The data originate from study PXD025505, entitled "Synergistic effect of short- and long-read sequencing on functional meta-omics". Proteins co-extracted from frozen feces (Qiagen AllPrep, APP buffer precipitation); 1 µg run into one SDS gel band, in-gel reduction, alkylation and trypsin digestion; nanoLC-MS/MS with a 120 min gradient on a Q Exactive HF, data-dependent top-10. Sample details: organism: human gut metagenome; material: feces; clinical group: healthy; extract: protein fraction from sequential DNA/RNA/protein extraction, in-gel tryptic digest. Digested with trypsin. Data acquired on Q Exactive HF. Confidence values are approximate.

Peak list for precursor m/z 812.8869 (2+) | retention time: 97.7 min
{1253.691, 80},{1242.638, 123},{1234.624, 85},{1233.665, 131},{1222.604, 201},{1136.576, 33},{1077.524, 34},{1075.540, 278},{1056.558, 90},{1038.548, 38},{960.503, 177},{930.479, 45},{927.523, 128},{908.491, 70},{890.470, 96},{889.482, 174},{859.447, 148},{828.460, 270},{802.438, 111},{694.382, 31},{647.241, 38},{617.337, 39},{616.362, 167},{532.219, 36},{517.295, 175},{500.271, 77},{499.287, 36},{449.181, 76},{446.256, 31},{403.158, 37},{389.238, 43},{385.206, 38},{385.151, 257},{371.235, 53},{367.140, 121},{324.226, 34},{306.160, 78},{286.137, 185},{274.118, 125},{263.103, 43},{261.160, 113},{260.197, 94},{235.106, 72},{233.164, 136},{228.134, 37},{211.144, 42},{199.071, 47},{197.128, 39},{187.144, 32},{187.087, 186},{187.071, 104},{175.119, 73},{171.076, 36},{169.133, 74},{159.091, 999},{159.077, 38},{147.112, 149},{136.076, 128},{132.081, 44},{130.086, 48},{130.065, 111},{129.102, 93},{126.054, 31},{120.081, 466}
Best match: ESWFDASWVQELK
Probability correct: 0.99
Modified residues: none; Formula: C76H105N17O23; Calculated mass: 1623.7569 Da; Mass error: +1.4 ppm; Share of listed intensity explained: 58%; Bonds covered: 10 of 12; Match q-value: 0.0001; Observed mass: 1623.759 Da; Order taken from the database: E1-W3
Peaks accounted for:
  147.11 y1
  260.20 y2
  389.24 y3
  517.30 y4
  616.36 y5
  802.44 y6
  889.48 y7
  960.50 y8
  1075.54 y9
  1222.60 y10
  403.16 b3
  129.10 y1-H2O
  130.09 y1-NH3
  499.29 y4-H2O
  500.27 y4-NH3
  199.07 b2-H2O
  385.15 b3-H2O
  532.22 b4-H2O
  647.24 b5-H2O
  159.08 internal AS
  187.07 internal DA
  228.13 internal VQ
  235.11 internal FD-CO
  263.10 internal FD
  274.12 internal SW
  449.18 internal WFD
  120.08 imm F
  159.09 imm W